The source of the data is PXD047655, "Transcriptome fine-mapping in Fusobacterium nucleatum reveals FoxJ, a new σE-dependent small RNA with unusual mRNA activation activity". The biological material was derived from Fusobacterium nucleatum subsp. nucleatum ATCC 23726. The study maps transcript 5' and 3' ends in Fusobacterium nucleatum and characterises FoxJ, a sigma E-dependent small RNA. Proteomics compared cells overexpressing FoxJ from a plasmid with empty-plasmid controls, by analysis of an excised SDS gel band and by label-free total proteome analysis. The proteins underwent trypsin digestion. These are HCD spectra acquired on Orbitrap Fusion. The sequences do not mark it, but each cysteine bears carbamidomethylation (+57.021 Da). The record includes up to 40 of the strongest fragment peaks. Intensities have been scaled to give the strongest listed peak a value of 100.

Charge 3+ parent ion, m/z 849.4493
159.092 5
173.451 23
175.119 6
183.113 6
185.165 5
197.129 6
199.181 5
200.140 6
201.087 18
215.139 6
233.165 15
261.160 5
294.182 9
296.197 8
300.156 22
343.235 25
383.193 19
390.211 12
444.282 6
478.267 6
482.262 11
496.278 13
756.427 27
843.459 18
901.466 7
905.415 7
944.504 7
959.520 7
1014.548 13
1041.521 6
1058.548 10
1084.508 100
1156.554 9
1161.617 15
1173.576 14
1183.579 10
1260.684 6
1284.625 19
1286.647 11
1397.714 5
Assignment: LKLDENSTLFVLDNTSPNTTPVK (almost certain)
Formula: C112H184N28O39 | Calculated monoisotopic mass: 2545.3275 Da | Error: -0.6 ppm | Share of listed intensity explained: 31% | Source protein: Autotransporter domain-containing protein (HMPREF0397_1624, D5REI9) | Protein's organism: Fusobacterium nucleatum
Peak labels:
343.24,y3
444.28,y4
756.43,y7
843.46,y8
944.50,y9
1058.55,y10
1173.58,y11
901.47,b8
1014.55,b9
1161.62,b10
1260.68,b11
1041.52,y10-NH3
1156.55,y11-NH3
Probably mixed in: EAVITVPAYFTDSQR (2+), giving y1 175.12, b2 201.09, b3 300.16, y3 390.21, y9 1084.51, y10 1183.58, y11 1284.63, y12 1397.71